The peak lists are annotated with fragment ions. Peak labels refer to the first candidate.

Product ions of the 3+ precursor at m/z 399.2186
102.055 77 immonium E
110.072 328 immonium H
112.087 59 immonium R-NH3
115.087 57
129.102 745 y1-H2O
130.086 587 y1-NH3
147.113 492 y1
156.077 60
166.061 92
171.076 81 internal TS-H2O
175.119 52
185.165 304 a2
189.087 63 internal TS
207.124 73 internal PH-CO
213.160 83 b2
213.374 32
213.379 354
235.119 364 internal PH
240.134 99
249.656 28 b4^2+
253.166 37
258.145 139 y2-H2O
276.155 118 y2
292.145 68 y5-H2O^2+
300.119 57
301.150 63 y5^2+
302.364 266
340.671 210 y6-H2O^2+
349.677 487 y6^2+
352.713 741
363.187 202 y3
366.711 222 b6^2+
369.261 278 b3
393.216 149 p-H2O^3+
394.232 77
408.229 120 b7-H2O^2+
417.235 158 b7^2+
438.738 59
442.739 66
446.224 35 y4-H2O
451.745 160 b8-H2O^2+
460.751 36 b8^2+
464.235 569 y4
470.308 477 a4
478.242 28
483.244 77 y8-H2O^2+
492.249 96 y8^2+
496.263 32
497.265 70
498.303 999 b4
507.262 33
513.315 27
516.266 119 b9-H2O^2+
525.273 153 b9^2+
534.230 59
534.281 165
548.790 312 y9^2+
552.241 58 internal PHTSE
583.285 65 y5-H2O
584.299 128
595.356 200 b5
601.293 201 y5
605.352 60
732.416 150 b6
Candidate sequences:
* VLREPHTSEK [0.99]
Mass error: -1.4 ppm; Share of listed intensity explained: 78%; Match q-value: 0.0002; From protein: Large ribosomal subunit protein uL23 (rplW, Q5ZYP1); Residues: 9-18; Order not fixed by the main ion series: none

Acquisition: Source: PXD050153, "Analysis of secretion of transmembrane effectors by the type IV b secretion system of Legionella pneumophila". The analysed material came from Legionella pneumophila. The protein sample was treated with trypsin for digestion. Peptides were fragmented with HCD and the spectra were recorded on Q Exactive.